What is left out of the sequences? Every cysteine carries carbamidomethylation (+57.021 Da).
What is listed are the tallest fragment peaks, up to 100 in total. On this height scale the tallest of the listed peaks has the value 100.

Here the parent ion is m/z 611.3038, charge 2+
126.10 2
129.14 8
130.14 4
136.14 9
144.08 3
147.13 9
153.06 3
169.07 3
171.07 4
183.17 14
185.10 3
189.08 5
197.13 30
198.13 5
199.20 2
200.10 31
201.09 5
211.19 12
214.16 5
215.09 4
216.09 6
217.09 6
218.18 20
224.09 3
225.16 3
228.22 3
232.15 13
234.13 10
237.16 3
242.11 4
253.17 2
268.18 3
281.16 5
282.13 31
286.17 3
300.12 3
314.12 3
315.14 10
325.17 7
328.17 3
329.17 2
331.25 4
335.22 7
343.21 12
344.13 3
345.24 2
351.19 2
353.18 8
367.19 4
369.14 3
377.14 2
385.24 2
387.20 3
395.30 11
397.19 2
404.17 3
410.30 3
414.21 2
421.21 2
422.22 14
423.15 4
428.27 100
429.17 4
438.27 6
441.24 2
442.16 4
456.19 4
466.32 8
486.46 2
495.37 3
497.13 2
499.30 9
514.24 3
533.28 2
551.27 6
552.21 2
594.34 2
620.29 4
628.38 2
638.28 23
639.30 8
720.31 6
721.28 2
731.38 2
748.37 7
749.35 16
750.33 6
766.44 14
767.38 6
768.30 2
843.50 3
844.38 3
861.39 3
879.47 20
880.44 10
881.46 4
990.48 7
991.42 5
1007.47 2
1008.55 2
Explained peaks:
y1-H2O	129.14
b1	144.08
y1	147.13
b2-H2O	197.13
y2-NH3	217.09
y2	234.13
a3	315.14
b3-H2O	325.17
y3	335.22
b3	343.21
y4	422.22
y4 isotope	423.15
a4	428.27
b4-H2O	438.27
b4	456.19
y5-H2O	533.28
y5	551.27
y5 isotope	552.21
y6-H2O	620.29
y6	638.28
y6 isotope	639.30
y7-H2O	748.37
y7-NH3	749.35
y7-NH3 isotope	750.33
y7	766.44
y7 isotope	767.38
y8	879.47
y8 isotope	880.44
y9-NH3	990.48
y9-NH3 isotope	991.42
y9	1007.47
Candidate: [+42.0106]-TAQLQSESTSK [high]
Chemical formula: C49H84N14O22
Monoisotopic mass: 1220.5885 Da
Precursor mass error: +3.8 ppm
Matched intensity: 51%
Cleavages seen: 10 of 10
Order not fixed by the main ion series: none

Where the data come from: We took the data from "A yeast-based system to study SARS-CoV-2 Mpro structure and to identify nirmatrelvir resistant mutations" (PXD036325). The study's record names Saccharomyces cerevisiae and Caenorhabditis elegans. Sample conditions: strain: BY4741 pdr5 deletion; material: whole-cell lysate; medium: SC-Ura with 2% galactose; time: 6 h galactose induction. MS used: Orbitrap Fusion Lumos. Fragment masses are of low resolution, good to about 0.5 m/z.